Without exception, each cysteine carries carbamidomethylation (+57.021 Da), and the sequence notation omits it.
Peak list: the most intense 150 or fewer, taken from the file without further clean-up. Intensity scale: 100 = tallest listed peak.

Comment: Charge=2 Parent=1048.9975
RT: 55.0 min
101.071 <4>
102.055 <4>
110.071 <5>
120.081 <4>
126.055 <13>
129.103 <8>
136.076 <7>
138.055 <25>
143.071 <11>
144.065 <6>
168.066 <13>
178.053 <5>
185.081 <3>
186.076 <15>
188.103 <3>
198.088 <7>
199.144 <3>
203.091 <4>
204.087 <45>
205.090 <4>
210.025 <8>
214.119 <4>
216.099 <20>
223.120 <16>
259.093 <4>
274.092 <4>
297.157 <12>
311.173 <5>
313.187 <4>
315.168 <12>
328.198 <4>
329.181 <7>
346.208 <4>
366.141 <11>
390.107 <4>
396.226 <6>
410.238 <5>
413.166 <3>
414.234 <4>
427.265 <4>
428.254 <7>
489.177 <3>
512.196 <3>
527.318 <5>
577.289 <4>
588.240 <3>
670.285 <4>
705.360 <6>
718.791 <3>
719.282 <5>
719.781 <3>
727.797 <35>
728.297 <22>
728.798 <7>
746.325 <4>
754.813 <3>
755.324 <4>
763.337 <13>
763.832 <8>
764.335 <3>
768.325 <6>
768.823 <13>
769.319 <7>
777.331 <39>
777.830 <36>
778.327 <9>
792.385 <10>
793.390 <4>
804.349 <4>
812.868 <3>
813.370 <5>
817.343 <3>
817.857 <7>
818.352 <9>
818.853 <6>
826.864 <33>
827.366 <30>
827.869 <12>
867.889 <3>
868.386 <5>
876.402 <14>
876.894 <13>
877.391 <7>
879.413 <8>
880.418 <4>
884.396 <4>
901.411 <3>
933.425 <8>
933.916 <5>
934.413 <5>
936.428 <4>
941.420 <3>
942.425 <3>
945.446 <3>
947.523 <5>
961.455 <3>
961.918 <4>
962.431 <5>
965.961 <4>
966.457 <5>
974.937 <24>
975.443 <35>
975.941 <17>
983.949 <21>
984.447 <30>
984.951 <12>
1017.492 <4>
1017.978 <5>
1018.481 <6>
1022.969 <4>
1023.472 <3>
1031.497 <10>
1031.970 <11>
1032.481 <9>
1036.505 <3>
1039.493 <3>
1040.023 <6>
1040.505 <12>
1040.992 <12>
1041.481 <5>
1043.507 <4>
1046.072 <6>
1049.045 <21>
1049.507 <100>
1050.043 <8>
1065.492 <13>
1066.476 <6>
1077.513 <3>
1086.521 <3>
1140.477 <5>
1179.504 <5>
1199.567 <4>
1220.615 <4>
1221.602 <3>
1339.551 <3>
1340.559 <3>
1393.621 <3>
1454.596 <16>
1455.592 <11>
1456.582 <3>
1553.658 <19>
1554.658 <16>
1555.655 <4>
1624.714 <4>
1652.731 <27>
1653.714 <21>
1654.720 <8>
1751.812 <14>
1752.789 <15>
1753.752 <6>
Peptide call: FLCRQSSGENCDVVVNTL-[Amidated] - 0.99
Formula: C86H141N27O30S2; Monoisotopic mass: 2095.9779 Da; Mass error: +1.2 ppm; Intensity explained: 53%; Bonds covered: 15 of 17; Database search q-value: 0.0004; Order not fixed by the main ion series: L2-R4
Identified fragments:
346.208,y3
975.443,y17 2+
577.289,b4
705.360,b5
792.385,b6
879.413,b7
936.428,b8
1065.492,b9
1179.504,b10
1339.551,b11
670.285,b11 2+
1454.596,b12
727.797,b12 2+
1553.658,b13
777.331,b13 2+
1652.731,b14
826.864,b14 2+
1751.812,b15
876.402,b15 2+
933.425,b16 2+
983.949,b17 2+
328.198,y3-H2O
329.181,y3-NH3
427.265,y4-H2O
428.254,y4-NH3
527.318,y5-NH3
966.457,y17-H2O 2+
718.791,b12-H2O 2+
719.282,b12-NH3 2+
768.325,b13-H2O 2+
768.823,b13-NH3 2+
817.857,b14-H2O 2+
818.352,b14-NH3 2+
867.889,b15-NH3 2+
974.937,b17-H2O 2+
1040.505,parent-NH3 2+
188.103,QS-CO internal
198.088,QS-H2O internal
199.144,VV internal
214.119,VN internal
216.099,QS internal
297.157,VNT-H2O internal
313.187,VVN internal
315.168,VNT internal
390.107,NCD internal
414.234,VVNT internal
489.177,NCDV internal
101.071,imm(Q)
102.055,imm(E)
120.081,imm(F)
719.781,b12-NH3 2+ iso1
728.297,b12 2+ iso1
728.798,b12 2+ iso2
769.319,b13-NH3 2+ iso1
777.830,b13 2+ iso1
778.327,b13 2+ iso2
793.390,b6 iso1
818.853,b14-NH3 2+ iso1
827.366,b14 2+ iso1
827.869,b14 2+ iso2
868.386,b15-NH3 2+ iso1
880.418,b7 iso1
975.941,y17 2+ iso1
984.447,b17 2+ iso1
984.951,b17 2+ iso2
1340.559,b11 iso1
1455.592,b12 iso1
1554.658,b13 iso1
1555.655,b13 iso2

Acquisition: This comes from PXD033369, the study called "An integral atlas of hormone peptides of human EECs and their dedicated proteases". Sample: Homo sapiens. Sample conditions: genotype: wild type. Data were acquired on peptides that had not been treated with a protease. Note that the instrument was Orbitrap Exploris 480.